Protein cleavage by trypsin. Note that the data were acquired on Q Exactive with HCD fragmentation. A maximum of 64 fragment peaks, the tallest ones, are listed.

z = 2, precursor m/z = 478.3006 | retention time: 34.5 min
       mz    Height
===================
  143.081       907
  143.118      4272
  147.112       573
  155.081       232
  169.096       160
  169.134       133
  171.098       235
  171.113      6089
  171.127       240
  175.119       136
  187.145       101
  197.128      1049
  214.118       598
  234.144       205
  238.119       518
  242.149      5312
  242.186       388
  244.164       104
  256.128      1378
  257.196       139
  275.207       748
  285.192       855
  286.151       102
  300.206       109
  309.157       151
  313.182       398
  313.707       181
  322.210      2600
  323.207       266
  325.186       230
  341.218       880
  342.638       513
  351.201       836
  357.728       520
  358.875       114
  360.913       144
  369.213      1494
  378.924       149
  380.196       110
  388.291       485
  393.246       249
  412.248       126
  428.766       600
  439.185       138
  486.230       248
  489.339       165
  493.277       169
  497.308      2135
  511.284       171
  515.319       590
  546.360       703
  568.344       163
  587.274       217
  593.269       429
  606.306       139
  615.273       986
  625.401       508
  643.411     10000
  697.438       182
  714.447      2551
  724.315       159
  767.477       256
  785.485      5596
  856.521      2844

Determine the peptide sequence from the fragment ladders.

The 2+ precursor ion, m/z 478.3006, has neutral mass 954.587 Da.

y series read C-terminus first; origin at water plus a proton (19.018):
y1 147.112: +128.094 = K
y2 275.207: +128.095 = K
y3 388.291: +113.084 = L/I
y4 489.339: +101.048 = T
y5 546.360: +57.021 = G
y6 643.411: +97.051 = P
y7 714.447: +71.036 = A
y8 785.485: +71.038 = A
y9 856.521: +71.036 = A
The gap from the last y ion to the whole peptide (MH+) is 99.07, which corresponds to V

b ladder, starting at 1.007 for a proton, read from the N-terminus:
b2 171.113: +170.106 = a gap consistent with A + V, or G + L/I
b3 242.149: +71.036 = A

The peptide that matches is VAAAPGTLKK, with a calculated mass of 954.586 Da. The masses do not tell L from I, so that choice is not read from the ladders.

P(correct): 99%
What each peak is:
ion	m/z
y(1)	147.112
y(2)	275.207
y(3)	388.291
y(4)	489.339
y(5)	546.360
y(6)	643.411
y(6)(2+)	322.210
y(7)	714.447
y(7)(2+)	357.728
y(8)	785.485
y(8)(2+)	393.246
y(9)	856.521
y(9)(2+)	428.766
b(2)	171.113
b(3)	242.149
y(2)-H2O	257.196
y(6)-H2O	625.401
y(8)-H2O	767.477
a(2)	143.118
internal-AA	143.081
internal-PG	155.081
internal-AP	169.096
internal-AAA	214.118
internal-PGT-H2O	238.119
internal-LK	242.186
internal-PGT	256.128
internal-PGTL	369.213
internal-PGTLK	497.308